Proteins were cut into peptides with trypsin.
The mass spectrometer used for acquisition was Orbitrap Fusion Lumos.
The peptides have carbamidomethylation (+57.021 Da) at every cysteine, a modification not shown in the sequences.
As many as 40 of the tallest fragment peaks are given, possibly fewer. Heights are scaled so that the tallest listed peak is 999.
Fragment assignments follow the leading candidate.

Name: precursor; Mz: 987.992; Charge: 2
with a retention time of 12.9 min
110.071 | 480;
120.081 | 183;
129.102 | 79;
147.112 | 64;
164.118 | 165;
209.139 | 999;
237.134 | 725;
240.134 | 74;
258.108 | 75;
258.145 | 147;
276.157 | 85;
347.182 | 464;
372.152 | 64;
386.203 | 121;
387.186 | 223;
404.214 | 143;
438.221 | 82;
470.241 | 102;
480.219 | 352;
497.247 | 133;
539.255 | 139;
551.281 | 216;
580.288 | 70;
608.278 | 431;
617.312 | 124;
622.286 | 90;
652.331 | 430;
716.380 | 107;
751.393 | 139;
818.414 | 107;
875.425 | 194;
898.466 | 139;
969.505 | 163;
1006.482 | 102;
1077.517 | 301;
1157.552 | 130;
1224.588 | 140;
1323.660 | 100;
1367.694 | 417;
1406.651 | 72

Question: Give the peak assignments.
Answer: imm H at 110.07, imm F at 120.08, y1-H2O at 129.10, y1 at 147.11, a2 at 209.14, b2 at 237.13, internal QE at 258.11, y2-H2O at 258.15, y2 at 276.16, b3-H2O at 347.18, internal QDQ at 372.15, y3-H2O at 386.20, y3-NH3 at 387.19, y3 at 404.21, b8^2+ at 438.22, internal PLGMA at 470.24, b4 at 480.22, b10^2+ at 539.26, y4 at 551.28, b5 at 608.28, internal PLGMAF at 617.31, y5 at 652.33, y6 at 751.39, b7 at 818.41, b8 at 875.43, y7 at 898.47, y8 at 969.51, b9 at 1006.48, b10 at 1077.52, y10 at 1157.55, b11 at 1224.59, b12 at 1323.66, y12 at 1367.69

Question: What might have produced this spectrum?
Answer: HVQDQPLGMAFVTFQEK [near certain]